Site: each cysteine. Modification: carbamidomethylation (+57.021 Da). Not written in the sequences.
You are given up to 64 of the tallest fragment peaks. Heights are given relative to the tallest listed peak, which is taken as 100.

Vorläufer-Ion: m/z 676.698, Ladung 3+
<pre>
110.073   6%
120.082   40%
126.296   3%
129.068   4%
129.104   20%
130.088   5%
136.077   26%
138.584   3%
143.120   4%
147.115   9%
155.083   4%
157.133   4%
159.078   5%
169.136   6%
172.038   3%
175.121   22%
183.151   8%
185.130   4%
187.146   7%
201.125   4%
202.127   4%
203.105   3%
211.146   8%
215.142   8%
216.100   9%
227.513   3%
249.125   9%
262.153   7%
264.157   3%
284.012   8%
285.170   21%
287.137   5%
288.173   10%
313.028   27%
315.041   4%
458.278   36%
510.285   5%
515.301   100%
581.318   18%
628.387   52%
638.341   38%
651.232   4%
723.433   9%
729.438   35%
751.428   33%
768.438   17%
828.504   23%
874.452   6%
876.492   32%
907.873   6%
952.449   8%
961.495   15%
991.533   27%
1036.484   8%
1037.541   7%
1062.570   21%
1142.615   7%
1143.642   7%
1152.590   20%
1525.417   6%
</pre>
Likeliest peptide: RQPQAGLSQAN(+0.98)FTLGPVSR - almost certain
Modifications: deamidation on N11
Ion assignments: 120.08 (imm F), 129.07 (AG internal), 155.08 (GP internal), 175.12 (y1), 187.15 (TL-CO internal), 201.13 (LS internal), 215.14 (TL internal), 216.10 (SQ internal), 249.13 (FT internal), 262.15 (y2), 285.17 (b2), 287.14 (SQA internal), 458.28 (y4), 510.29 (b4), 515.30 (y5), 581.32 (b5), 628.39 (y6), 638.34 (b6), 723.43 (a7), 729.44 (y7), 751.43 (b7), 876.49 (y8), 991.53 (y9), 1062.57 (y10), 1152.59 (b11)

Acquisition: The sample is from Homo sapiens. The spectra were recorded with HCD fragmentation.